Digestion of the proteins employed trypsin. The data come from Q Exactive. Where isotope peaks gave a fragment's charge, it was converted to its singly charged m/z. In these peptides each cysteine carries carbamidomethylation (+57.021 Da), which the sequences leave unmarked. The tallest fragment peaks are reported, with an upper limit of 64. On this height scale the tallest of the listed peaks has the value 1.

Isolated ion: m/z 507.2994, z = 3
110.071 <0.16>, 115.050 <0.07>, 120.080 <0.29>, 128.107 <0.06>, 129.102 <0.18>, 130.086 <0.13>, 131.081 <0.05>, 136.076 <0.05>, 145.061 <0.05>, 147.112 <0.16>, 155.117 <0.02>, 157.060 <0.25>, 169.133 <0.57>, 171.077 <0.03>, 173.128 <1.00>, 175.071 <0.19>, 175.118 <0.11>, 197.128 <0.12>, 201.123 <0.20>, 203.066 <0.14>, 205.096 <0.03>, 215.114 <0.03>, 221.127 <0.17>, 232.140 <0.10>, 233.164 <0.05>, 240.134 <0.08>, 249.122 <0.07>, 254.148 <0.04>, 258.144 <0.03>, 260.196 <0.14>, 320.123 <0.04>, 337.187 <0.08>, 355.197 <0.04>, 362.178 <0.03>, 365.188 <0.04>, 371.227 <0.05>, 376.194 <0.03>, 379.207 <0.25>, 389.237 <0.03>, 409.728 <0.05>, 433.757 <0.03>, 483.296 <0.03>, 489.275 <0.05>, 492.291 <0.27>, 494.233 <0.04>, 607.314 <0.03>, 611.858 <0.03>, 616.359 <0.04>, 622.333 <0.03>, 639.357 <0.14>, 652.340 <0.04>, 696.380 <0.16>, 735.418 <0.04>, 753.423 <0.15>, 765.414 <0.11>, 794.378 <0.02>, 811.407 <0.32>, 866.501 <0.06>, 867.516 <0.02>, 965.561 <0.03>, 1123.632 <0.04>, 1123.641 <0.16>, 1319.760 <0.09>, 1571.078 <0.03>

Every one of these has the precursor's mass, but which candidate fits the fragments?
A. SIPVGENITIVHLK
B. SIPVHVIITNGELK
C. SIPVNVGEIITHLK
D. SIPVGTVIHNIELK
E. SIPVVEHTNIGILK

Answer: D, SIPVGTVIHNIELK. Matched b and y ions stand at 7 for A, 7 for B, 7 for C, 13 for D and 6 for E.

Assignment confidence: high
Explained peaks: 110.071 -> imm H | 129.102 -> y1-18 | 130.086 -> y1-17 | 147.112 -> y1 | 173.128 -> a2 | 201.123 -> b2 | 240.134 -> internal-VGT-18 | 254.148 -> internal-PVG | 258.144 -> internal-VGT | 260.196 -> y2 | 355.197 -> internal-PVGT | 371.227 -> y3-18 | 389.237 -> y3 | 433.757 -> y7^2 | 483.296 -> y8^2 | 494.233 -> internal-HNIE | 611.858 -> y11^2 | 616.359 -> y5 | 622.333 -> b12-17^2 | 735.418 -> y6-18 | 753.423 -> y6 | 866.501 -> y7 | 965.561 -> y8 | 1123.641 -> y10 | 1319.760 -> y12